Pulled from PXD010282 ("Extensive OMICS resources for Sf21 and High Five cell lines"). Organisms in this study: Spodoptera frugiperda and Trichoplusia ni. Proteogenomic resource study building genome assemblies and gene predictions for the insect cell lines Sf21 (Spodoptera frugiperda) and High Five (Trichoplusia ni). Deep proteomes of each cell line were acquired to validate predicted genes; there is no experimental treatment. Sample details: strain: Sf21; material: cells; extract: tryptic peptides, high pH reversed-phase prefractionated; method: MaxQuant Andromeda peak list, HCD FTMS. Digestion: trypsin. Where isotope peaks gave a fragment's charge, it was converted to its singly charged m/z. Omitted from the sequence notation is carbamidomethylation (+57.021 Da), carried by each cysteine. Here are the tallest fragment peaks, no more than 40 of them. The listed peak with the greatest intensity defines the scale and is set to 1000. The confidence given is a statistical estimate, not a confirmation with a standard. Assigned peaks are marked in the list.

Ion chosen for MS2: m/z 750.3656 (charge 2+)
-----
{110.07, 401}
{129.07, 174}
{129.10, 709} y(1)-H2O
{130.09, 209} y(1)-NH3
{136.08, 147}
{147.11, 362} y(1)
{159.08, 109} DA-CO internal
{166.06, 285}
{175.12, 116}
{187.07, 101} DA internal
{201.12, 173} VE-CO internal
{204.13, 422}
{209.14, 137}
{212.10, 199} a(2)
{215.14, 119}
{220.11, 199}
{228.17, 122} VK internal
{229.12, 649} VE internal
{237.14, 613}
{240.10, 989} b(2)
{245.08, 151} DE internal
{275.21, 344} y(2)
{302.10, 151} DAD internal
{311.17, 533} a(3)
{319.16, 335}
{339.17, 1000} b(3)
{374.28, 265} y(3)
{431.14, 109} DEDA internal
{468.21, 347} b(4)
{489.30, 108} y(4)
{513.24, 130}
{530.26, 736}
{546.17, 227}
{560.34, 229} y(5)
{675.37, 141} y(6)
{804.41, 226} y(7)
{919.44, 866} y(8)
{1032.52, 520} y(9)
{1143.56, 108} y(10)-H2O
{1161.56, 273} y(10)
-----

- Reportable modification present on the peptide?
  Yes. The peptide carries the following: cyclisation to pyroglutamate on the N-terminus.

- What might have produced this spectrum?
  (pyro)-QQVEIDEDADVKK
Confidence: 0.99